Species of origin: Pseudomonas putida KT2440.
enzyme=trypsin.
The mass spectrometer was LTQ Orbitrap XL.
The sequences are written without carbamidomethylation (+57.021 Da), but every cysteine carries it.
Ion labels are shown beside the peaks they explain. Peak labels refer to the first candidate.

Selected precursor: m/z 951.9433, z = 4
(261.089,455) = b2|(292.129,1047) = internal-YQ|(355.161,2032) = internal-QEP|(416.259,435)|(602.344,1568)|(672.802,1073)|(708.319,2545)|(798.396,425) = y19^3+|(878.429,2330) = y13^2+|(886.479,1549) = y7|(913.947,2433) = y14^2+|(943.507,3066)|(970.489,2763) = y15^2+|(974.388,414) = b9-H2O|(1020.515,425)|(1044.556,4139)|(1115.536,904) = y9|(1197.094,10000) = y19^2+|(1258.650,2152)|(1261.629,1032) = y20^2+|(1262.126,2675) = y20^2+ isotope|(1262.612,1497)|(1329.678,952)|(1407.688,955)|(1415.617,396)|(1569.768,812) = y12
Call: EMIEEMASAYQEPEQVIAWYYKNDQQLNEVR (high, 90%)
PTMs: none
Share of listed intensity explained: 60%
Bonds covered: 9 of 30
Protein's organism: Pseudomonas putida
Residues the ladder does not order: E1-M2, I3-Q11, P13-V16, Y20-K22, N23-D24, Q25-R31